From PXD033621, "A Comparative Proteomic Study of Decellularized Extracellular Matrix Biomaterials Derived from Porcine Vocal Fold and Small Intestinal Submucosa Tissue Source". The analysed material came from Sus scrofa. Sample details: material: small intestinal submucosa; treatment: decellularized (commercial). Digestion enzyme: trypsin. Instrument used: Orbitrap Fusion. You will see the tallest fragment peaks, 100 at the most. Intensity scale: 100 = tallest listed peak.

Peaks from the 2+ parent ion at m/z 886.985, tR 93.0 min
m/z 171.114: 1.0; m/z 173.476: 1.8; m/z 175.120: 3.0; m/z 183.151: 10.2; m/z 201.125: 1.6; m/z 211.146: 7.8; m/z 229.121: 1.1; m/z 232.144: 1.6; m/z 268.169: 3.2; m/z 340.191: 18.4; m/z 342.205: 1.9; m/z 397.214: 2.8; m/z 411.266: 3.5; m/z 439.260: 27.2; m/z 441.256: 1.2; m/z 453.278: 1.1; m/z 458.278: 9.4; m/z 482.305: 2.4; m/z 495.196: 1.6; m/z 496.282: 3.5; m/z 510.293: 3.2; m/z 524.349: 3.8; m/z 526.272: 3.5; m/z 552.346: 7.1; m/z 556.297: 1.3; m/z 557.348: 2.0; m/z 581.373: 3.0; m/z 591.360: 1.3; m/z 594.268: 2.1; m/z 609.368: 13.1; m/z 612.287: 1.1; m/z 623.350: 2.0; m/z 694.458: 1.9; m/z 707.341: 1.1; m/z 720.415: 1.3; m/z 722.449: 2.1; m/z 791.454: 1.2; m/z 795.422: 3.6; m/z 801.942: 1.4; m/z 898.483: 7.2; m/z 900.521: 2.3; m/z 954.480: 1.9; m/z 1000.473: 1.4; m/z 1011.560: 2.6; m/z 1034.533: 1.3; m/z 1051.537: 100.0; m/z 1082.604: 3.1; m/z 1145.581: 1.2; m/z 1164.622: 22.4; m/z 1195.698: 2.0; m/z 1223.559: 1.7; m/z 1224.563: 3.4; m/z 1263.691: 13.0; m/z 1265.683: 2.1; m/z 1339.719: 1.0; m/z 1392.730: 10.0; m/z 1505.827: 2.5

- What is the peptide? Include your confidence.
  GIPIEVIPM[+31.9898]AYVPVSR
Reliability: 0.90
Could also be: n/a

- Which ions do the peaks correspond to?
  171.11 (b2) | 175.12 (y1) | 183.15 (int IP-CO) | 201.13 (int EV-CO) | 211.15 (int IP) | 229.12 (int EV) | 268.17 (b3) | 340.19 (int PIE) | 342.21 (int IEV) | 439.26 (int PIEV) | 441.26 (y4-NH3) | 453.28 (int IPIE) | 458.28 (y4) | 482.31 (a5) | 495.20 (int PM[+31.9898]AY) | 510.29 (b5) | 526.27 (y9 2+) | 552.35 (int PIEVI) | 557.35 (y5) | 581.37 (a6) | 591.36 (b6-H2O) | 594.27 (int PM[+31.9898]AYV) | 609.37 (b6) | 623.35 (y11-H2O 2+) | 694.46 (a7) | 720.42 (y6) | 722.45 (b7) | 791.45 (y7) | 801.94 (y14 2+) | 954.48 (y8) | 1051.54 (y9) | 1164.62 (y10) | 1263.69 (y11) | 1392.73 (y12) | 1505.83 (y13)

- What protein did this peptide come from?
  Ribose-5-phosphate isomerase (RPIA, A2TLM1), residues 208 to 223; number of other genes with the same peptide: 10.